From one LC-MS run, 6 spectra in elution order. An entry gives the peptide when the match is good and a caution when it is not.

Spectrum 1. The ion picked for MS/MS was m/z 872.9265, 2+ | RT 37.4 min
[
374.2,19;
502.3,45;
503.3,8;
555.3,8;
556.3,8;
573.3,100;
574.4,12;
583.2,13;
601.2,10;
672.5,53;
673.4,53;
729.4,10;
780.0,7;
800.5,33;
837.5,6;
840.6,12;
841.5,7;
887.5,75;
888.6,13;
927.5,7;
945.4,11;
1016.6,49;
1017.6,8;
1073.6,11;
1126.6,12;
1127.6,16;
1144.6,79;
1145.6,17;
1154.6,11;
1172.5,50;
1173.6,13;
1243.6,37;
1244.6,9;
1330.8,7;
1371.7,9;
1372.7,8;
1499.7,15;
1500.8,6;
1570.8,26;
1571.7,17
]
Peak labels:
* 887.5 = y(8)
* 1016.6 = y(9)
* 1172.5 = y(10)
* 573.3 = b(6)
* 729.4 = b(7)
* 1570.8 = b(15)
* 1154.6 = y(10)-H2O
* 555.3 = b(6)-H2O
* 556.3 = b(6)-NH3
* 840.6 = b(8)-H2O
* 502.3 = y(4) or b(5)
* 1243.6 = y(11) or b(12)
* 574.4 = b(6) isotope
* 888.6 = y(8) isotope
* 1017.6 = y(9) isotope
* 1173.6 = y(10) isotope
Shortlist:
- [Acetyl]-MEGAAAREARGTETPR: high, 90%

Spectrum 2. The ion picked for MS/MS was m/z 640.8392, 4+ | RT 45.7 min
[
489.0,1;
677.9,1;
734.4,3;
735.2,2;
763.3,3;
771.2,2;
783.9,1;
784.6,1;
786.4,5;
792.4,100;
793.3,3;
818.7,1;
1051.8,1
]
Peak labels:
* 792.4 = b(7)
* 793.3 = b(7) isotope
Shortlist:
- [Acetyl]-LSHADLLDARLGM[Oxidation]KDAAELLGHR: low, 55%

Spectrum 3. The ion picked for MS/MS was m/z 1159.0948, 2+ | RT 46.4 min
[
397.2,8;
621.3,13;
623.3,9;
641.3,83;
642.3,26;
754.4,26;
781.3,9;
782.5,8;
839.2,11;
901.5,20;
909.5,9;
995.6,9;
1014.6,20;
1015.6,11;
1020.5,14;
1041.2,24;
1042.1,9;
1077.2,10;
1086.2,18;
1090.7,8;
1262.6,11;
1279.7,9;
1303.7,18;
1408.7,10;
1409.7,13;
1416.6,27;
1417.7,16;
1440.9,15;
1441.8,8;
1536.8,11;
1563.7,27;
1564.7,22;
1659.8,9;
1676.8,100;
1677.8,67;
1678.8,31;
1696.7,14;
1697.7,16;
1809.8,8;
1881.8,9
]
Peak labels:
* 397.2 = y(3)
* 641.3 = y(5)
* 754.4 = y(6)
* 901.5 = y(7)
* 1014.6 = y(8)
* 1279.7 = y(10)
* 1408.7 = y(11)
* 1536.8 = y(12)
* 1696.7 = y(13)
* 1809.8 = y(14)
* 1041.2 = y(17)(2+)
* 1090.7 = y(18)(2+)
* 621.3 = b(6)
* 781.3 = b(7)
* 909.5 = b(8)
* 1303.7 = b(11)
* 1416.6 = b(12)
* 1563.7 = b(13)
* 1676.8 = b(14)
* 1086.2 = b(18)(2+)
* 623.3 = y(5)-H2O
* 1262.6 = y(10)-NH3
* 1020.5 = b(9)-H2O
* 1659.8 = b(14)-NH3
* 642.3 = y(5) isotope
* 1015.6 = y(8) isotope
* 1417.7 = b(12) isotope
* 1564.7 = b(13) isotope
* 1677.8 = b(14) isotope
* 1697.7 = y(13) isotope
Shortlist:
- HVAEAIC[Carbamidomethyl]KEQHLFLPFSYK: very high, 99%

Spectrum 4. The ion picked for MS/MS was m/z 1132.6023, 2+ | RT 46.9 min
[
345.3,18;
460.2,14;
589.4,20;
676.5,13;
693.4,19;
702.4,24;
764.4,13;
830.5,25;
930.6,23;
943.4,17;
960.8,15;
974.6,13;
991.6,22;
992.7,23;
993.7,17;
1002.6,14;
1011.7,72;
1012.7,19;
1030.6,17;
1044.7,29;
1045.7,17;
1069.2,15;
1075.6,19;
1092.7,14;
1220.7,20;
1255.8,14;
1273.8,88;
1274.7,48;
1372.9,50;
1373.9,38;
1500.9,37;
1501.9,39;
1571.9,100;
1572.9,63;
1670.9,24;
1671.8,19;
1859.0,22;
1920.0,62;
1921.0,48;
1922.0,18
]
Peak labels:
* 345.3 = y(3)
* 460.2 = y(4)
* 589.4 = y(5)
* 702.4 = y(6)
* 830.5 = y(7)
* 943.4 = y(8)
* 1044.7 = y(9)
* 1273.8 = y(11)
* 1372.9 = y(12)
* 1500.9 = y(13)
* 1571.9 = y(14)
* 1670.9 = y(15)
* 1859.0 = y(17)
* 1011.7 = y(18)(2+)
* 693.4 = b(6)
* 764.4 = b(7)
* 991.6 = b(9)
* 1092.7 = b(10)
* 1220.7 = b(11)
* 1920.0 = b(17)
* 960.8 = b(17)(2+)
* 1255.8 = y(11)-H2O
* 676.5 = b(6)-NH3
* 974.6 = b(9)-NH3
* 1075.6 = y(19)(2+) or b(10)-NH3
* 1045.7 = y(9) isotope
* 1274.7 = y(11) isotope
* 1373.9 = y(12) isotope
* 1501.9 = y(13) isotope
* 1572.9 = y(14) isotope
* 1671.8 = y(15) isotope
* 1921.0 = b(17) isotope
Shortlist:
- NKYGMVAQVTQTLKLEDTPK: very high, 99%

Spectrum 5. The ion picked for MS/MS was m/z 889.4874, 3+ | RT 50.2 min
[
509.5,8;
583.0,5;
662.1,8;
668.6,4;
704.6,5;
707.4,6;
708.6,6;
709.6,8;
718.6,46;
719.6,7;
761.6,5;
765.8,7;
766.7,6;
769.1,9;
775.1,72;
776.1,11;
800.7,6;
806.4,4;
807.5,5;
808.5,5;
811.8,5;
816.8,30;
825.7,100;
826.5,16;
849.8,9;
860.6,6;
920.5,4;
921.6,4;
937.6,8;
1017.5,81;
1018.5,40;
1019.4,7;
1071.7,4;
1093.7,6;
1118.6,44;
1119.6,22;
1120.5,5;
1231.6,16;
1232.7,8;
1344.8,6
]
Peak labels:
* 1017.5 = y(9)
* 509.5 = y(9)(2+)
* 1118.6 = y(10)
* 1231.6 = y(11)
* 1344.8 = y(12)
* 708.6 = y(13)(2+)
* 800.7 = b(8)
* 937.6 = b(9)
* 662.1 = b(13)(2+)
* 718.6 = b(14)(2+)
* 775.1 = b(15)(2+)
* 825.7 = b(16)(2+)
* 709.6 = b(14)-H2O(2+)
* 816.8 = b(16)-H2O(2+)
* 1018.5 = y(9) isotope
* 1119.6 = y(10) isotope
* 1232.7 = y(11) isotope
Shortlist:
- KSISAALEHKVSALLTPAEQTGTWK: high, 90%

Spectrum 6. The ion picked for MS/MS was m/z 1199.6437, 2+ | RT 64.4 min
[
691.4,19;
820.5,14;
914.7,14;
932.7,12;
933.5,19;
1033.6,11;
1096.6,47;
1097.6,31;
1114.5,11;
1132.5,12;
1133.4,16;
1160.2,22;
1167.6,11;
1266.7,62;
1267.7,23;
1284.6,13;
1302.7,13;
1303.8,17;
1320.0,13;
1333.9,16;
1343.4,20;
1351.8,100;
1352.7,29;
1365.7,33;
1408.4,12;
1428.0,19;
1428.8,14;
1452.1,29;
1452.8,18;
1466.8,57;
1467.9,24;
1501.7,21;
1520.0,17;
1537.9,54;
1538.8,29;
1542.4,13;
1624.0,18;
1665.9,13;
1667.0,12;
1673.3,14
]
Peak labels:
* 691.4 = y(6)
* 820.5 = y(7)
* 933.5 = y(8)
* 1096.6 = y(9)
* 1266.7 = y(11)
* 1365.7 = y(12)
* 1466.8 = y(13)
* 1537.9 = y(14)
* 1665.9 = y(15)
* 932.7 = b(8)
* 1033.6 = b(9)
* 1132.5 = b(10)
* 1302.7 = b(12)
* 914.7 = b(8)-H2O
* 1097.6 = y(9) isotope
* 1267.7 = y(11) isotope
* 1467.9 = y(13) isotope
* 1538.8 = y(14) isotope
* 1667.0 = y(15) isotope
Shortlist:
- LFLEETKATVAVYLESLQDTK: high, 90%

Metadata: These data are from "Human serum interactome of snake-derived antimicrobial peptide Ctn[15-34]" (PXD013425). The sample derives from Homo sapiens. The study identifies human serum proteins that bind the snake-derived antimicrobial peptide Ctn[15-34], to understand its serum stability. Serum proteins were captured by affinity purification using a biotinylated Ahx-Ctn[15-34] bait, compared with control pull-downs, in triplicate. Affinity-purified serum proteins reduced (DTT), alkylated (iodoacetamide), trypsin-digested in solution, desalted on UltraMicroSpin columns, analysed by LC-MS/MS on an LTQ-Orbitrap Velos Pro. Proteolysis was carried out with trypsin. The spectra come from LTQ Orbitrap Velos, and fragmentation was by CID. Fragment masses are of low resolution, good to about 0.5 m/z.